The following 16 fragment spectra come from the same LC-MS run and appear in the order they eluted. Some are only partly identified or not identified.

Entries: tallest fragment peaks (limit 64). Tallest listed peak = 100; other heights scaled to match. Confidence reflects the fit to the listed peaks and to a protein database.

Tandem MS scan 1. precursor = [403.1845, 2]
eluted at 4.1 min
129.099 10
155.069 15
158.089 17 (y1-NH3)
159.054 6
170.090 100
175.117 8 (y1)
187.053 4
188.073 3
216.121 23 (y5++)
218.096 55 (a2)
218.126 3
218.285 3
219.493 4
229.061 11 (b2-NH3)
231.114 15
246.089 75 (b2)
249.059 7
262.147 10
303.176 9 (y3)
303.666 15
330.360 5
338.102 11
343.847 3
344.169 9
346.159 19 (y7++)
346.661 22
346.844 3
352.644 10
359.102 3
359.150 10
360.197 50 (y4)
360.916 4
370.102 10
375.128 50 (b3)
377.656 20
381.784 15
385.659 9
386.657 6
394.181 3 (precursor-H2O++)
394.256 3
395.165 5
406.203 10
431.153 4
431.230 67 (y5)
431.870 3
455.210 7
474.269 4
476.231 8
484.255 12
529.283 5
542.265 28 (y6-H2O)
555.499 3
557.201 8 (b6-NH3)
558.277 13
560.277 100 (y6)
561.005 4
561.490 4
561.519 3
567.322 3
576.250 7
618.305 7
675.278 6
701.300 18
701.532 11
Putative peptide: NMEAGAGR (0.99)
Source protein: Triokinase/FMN cyclase (TKFC, Q3LXA3) | Protein positions: 536-543 | Order not fixed by the main ion series: A6-G7

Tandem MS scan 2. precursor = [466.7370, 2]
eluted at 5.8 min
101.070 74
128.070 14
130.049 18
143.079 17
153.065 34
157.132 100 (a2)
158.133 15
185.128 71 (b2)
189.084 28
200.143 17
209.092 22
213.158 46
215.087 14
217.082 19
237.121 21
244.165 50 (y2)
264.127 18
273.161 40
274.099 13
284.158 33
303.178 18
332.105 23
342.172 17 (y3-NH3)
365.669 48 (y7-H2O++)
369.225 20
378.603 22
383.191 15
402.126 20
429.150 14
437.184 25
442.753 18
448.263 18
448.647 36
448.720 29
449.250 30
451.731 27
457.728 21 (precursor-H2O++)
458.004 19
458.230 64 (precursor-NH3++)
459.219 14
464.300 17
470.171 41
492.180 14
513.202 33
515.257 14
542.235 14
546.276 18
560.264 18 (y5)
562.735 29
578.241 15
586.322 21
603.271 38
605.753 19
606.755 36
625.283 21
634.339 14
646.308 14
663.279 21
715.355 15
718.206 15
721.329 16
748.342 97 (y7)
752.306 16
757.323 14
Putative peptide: ALSTNSDPK (0.85)
Source protein: 3-oxoacyl-[acyl-carrier-protein] synthase, mitochondrial (OXSM, Q9NWU1) | Protein positions: 253-261 | Order not fixed by the main ion series: A1-L2, S3-T4, N5-D7, P8-K9

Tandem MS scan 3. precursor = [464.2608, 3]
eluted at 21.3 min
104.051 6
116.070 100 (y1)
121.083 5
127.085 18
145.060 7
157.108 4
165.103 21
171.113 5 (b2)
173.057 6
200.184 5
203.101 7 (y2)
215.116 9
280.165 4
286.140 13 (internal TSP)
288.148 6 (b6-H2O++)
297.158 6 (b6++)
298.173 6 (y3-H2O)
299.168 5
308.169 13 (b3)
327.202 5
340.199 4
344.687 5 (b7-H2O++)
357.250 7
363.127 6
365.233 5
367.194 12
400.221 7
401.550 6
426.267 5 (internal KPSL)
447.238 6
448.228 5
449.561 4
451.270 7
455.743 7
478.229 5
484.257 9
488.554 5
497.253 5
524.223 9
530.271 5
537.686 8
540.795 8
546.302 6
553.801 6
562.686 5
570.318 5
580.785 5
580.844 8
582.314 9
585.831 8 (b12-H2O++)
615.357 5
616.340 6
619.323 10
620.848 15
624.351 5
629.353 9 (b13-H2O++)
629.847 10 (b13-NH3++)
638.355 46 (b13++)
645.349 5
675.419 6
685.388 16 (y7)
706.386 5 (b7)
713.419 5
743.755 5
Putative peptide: GIHTSPLGKPSLSP (0.90)
Source protein: Isoform 2 of Fibrinogen alpha chain (FGA, P02671-2) | Protein positions: 631-644 | Order not fixed by the main ion series: G1-I2, T4-P6, G8-L12

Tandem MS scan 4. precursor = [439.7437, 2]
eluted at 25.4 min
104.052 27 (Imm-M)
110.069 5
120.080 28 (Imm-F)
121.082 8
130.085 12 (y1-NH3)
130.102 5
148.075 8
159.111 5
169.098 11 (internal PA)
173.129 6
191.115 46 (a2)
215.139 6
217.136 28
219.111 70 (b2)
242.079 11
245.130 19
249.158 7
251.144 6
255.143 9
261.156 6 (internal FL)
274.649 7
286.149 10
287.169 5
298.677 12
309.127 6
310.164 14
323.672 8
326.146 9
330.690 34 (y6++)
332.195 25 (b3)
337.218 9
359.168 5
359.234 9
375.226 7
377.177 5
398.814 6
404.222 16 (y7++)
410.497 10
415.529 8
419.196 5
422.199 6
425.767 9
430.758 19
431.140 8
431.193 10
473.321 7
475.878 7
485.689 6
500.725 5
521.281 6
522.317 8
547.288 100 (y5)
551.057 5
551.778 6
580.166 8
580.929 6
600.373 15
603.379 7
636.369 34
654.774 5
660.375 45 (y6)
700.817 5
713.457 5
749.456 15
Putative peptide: AFLPAMTK (0.75)

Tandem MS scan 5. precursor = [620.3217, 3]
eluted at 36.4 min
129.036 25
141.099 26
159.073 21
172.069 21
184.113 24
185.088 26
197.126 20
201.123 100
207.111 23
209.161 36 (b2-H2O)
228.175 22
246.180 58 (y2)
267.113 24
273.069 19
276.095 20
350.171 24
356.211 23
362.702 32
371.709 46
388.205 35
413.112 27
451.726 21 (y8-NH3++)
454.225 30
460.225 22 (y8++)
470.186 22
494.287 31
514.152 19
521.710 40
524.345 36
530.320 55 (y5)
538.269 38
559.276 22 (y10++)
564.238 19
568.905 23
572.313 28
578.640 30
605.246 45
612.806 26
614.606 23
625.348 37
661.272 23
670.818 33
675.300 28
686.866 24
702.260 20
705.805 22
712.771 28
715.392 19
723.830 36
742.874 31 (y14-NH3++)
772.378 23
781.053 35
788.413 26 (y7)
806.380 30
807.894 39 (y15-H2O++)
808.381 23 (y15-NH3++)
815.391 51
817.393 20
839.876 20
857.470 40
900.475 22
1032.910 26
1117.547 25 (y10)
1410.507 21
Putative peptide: ILMPSLSPTMEEGNIVK (0.90)
Source protein: Pyruvate dehydrogenase protein X component, mitochondrial (PDHX, O00330) | Protein positions: 59-75 | Order not fixed by the main ion series: I1-S7, P8-T9, G13-I15, V16-K17

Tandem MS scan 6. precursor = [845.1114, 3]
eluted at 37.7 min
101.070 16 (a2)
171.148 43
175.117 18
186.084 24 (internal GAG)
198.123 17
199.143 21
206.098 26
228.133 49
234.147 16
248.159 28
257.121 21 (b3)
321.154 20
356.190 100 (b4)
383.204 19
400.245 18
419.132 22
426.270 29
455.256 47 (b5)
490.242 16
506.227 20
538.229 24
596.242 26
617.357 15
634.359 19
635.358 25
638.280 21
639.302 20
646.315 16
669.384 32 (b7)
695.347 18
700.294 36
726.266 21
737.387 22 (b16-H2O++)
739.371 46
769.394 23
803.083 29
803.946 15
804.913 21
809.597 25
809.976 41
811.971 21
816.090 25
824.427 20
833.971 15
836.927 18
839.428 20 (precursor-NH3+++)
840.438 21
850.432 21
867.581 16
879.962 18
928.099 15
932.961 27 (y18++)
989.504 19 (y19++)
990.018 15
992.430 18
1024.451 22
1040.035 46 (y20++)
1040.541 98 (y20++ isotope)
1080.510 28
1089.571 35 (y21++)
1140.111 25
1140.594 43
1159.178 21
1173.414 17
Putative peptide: AGQVVTIWAAGAGATHSPPTDLVWK (0.60)

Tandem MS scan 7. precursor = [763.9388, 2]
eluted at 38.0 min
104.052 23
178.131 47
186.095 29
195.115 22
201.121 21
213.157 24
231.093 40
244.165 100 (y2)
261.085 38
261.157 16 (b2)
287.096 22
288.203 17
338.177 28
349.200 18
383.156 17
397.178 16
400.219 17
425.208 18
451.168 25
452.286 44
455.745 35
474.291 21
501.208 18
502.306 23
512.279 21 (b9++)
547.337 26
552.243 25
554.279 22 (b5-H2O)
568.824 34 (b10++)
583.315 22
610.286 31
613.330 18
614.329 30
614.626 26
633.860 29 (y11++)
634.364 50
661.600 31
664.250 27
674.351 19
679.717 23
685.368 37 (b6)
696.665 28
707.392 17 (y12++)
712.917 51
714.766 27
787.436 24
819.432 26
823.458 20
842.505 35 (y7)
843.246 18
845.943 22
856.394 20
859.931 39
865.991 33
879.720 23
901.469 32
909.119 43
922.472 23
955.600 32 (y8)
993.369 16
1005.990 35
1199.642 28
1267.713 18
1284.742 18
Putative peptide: LFSSHLPIQLFPK (0.99)
Source protein: Sulfotransferase 2A1 (SULT2A1, Q06520) | Protein positions: 95-107 | Order not fixed by the main ion series: S3-H5, P7-Q9, P12-K13

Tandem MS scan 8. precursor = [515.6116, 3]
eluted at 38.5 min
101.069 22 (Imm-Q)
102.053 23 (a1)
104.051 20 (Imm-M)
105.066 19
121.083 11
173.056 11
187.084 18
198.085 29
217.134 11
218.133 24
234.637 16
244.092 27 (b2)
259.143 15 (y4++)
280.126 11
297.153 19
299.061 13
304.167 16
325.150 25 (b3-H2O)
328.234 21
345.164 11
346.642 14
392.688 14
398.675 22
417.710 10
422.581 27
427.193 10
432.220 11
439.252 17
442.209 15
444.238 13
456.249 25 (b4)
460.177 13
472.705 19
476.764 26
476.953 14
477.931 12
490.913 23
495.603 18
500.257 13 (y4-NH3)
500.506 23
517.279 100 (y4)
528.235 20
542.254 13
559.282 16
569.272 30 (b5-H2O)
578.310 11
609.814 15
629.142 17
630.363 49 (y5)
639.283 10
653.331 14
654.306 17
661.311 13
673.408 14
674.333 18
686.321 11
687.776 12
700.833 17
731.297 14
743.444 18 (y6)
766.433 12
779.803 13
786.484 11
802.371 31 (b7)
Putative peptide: ENVIMSQILPC[+57.0215]IK (0.90)
Source protein: Serine/threonine-protein phosphatase 2A 65 kDa regulatory subunit A alpha isoform (PPP2R1A, P30153) | Protein positions: 319-331 | Order not fixed by the main ion series: E1-N2, V3-I4, M5-Q7, P10-K13

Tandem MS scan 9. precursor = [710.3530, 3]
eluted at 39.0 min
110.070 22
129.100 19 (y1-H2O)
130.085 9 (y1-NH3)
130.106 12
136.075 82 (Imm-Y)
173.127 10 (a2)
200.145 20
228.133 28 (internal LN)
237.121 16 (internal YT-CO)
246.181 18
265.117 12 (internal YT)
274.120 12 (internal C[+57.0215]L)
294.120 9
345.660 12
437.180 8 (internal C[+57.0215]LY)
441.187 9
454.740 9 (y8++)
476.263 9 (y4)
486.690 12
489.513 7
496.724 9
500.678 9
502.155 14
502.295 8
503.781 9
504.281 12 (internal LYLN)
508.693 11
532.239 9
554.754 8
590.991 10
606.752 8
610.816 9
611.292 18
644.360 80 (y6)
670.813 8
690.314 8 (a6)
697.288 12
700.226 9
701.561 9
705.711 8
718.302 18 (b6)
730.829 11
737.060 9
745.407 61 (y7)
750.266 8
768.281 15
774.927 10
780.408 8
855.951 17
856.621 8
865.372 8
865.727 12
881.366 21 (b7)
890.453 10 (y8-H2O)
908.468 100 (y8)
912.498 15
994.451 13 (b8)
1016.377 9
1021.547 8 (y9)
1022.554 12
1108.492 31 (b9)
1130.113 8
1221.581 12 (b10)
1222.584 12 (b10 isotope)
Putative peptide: LSEDC[+57.0215]LYLNIYTPADLTK (0.90)
Order not fixed by the main ion series: L1-L6, P13-A14, D15-K18

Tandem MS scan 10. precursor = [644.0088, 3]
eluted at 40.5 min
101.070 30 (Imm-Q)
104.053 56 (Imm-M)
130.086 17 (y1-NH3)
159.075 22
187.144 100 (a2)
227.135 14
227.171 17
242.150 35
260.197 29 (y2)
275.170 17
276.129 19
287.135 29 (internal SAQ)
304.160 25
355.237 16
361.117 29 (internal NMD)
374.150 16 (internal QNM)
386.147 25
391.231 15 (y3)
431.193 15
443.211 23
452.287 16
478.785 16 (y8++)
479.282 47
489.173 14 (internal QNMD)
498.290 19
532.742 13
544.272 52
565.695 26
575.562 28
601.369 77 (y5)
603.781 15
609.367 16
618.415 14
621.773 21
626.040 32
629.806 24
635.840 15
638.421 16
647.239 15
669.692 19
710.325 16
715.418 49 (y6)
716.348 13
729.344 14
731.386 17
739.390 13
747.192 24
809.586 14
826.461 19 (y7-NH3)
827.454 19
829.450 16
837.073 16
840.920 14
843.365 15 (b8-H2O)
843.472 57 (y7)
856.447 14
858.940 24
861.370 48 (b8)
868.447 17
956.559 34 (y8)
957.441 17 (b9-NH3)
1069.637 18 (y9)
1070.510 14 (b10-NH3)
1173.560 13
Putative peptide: TISAQNMDILQNPLMIK (0.90)
Source protein: Alpha-N-acetylgalactosaminidase (NAGA, P17050) | Protein positions: 288-304 | Order not fixed by the main ion series: T1-D8, P13-L14, I16-K17

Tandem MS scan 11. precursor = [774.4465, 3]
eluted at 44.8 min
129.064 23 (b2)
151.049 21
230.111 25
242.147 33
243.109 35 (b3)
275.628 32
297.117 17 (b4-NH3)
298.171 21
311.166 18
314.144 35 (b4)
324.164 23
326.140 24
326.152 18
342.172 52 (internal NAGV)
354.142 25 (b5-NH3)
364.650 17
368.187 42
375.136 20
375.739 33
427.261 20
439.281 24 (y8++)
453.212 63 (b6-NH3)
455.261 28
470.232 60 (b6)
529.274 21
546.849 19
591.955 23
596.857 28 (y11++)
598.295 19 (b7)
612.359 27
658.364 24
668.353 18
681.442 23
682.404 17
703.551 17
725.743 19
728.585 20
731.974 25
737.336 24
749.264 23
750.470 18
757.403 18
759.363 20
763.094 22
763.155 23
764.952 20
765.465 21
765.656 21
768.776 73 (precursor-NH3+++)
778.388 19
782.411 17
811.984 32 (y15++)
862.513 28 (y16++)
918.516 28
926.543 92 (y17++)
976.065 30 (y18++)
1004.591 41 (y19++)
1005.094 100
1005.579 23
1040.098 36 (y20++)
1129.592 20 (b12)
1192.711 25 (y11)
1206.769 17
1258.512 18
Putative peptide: GANAGVQTFLGIPFAKPPLGPLR (0.90)
Source protein: Cocaine esterase (CES2, O00748) | Protein positions: 50-72 | Order not fixed by the main ion series: G1-A2, F9-I12, P13-A15, K16-R23

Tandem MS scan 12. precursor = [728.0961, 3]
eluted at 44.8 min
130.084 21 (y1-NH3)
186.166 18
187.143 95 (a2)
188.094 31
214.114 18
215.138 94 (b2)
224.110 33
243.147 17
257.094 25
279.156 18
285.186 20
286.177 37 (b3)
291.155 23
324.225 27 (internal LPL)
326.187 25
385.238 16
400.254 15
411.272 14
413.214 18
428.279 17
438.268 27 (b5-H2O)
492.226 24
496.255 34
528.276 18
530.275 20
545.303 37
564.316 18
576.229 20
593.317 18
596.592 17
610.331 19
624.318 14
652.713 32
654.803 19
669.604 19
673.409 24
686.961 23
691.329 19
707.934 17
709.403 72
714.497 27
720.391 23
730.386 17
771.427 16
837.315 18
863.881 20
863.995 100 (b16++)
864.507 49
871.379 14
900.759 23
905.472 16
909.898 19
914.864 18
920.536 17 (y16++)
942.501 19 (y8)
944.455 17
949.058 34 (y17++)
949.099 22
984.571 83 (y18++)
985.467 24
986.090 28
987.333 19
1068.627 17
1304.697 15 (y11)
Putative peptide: TLAGLPLLVAYKEDEIPVLK (0.90)
Source protein: Eukaryotic translation initiation factor 5B (EIF5B, O60841) | Protein positions: 941-960 | Order not fixed by the main ion series: T1-L2, L5-V9, A10-K12, E13-I16, P17-K20

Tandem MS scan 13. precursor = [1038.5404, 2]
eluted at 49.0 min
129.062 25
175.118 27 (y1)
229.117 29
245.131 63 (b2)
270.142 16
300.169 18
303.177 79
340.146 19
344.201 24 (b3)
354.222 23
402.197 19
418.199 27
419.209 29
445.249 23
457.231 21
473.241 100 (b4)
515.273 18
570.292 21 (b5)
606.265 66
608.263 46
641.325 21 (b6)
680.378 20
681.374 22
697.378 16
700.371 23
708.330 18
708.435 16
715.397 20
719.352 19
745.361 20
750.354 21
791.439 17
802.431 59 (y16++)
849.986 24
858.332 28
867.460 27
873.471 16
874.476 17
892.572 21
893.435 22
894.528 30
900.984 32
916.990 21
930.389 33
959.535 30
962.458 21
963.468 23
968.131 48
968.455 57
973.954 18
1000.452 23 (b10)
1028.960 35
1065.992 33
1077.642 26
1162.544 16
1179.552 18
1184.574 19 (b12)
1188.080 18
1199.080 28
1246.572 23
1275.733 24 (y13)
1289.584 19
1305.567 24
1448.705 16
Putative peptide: MLVEPAC[+57.0215]GAALAAIYSGLLR (0.90)
Source protein: Serine dehydratase-like (SDSL, Q96GA7) | Protein positions: 270-289 | Order not fixed by the main ion series: M1-L2, G8-A10, L11-A12, A13-L19

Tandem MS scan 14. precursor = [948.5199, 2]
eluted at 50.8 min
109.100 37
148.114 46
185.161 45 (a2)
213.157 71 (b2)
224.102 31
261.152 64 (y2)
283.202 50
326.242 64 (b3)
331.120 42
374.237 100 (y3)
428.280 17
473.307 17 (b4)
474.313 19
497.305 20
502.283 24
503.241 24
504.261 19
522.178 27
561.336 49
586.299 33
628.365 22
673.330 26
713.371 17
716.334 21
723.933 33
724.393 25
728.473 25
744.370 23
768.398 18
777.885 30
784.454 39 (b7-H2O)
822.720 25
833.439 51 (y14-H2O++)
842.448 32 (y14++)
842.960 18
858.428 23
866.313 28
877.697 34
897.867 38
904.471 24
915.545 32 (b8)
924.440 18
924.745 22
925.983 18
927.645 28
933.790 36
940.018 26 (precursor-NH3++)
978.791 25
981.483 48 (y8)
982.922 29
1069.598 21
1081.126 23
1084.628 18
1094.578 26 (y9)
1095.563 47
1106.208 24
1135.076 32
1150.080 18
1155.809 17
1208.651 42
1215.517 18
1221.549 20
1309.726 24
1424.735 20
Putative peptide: IVLFDTLLEEYSVLNK (0.90)
Source protein: CAAX prenyl protease 1 homolog (ZMPSTE24, O75844) | Protein positions: 277-292 | Order not fixed by the main ion series: I1-V2, D5-L7, E9-V13, N15-K16

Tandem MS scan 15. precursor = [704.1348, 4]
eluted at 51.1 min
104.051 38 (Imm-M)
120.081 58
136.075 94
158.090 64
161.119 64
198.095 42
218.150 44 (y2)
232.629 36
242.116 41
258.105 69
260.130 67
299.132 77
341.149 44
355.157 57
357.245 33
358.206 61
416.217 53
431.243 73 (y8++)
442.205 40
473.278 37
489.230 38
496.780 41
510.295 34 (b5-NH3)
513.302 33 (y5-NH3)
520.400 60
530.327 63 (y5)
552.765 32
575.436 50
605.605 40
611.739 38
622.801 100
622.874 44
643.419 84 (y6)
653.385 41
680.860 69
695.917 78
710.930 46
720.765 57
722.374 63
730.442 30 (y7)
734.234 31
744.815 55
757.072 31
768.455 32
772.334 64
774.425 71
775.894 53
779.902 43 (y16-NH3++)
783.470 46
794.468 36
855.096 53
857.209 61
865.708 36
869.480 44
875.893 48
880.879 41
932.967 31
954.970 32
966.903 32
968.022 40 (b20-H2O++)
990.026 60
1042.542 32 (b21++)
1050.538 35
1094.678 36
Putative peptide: VKAEVQNLGGELVVSGVDSAMSLIQAAK (0.60)

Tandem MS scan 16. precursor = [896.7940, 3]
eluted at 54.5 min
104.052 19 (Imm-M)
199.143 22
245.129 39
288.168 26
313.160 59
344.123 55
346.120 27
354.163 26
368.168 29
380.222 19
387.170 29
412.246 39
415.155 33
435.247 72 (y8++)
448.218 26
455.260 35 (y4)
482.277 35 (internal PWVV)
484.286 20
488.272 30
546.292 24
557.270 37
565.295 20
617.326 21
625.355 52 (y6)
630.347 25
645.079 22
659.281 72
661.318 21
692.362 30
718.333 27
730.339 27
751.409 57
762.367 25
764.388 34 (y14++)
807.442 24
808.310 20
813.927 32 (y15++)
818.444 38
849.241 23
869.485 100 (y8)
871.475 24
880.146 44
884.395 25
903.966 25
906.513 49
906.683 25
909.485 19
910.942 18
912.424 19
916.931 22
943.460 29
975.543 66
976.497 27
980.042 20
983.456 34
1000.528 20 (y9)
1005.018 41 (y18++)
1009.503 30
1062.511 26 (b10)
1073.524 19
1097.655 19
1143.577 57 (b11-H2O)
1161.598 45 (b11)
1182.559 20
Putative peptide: SFGTTVSPWVVPMDALMPFAVPNPK (0.90)
Source protein: Fumarylacetoacetase (FAH, P16930) | Protein positions: 254-278 | Order not fixed by the main ion series: S1-S7, P8-V10, P12-L16, P18-F19, A20-V21, P22-K25

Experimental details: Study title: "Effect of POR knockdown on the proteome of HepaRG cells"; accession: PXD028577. Sample source (organism): Homo sapiens. Recorded for this sample: strain: HepaRG; material: differentiated HepaRG cells. The digestion used trypsin. Mass spectrometer used: 6550 iFunnel Q-TOF LC/MS.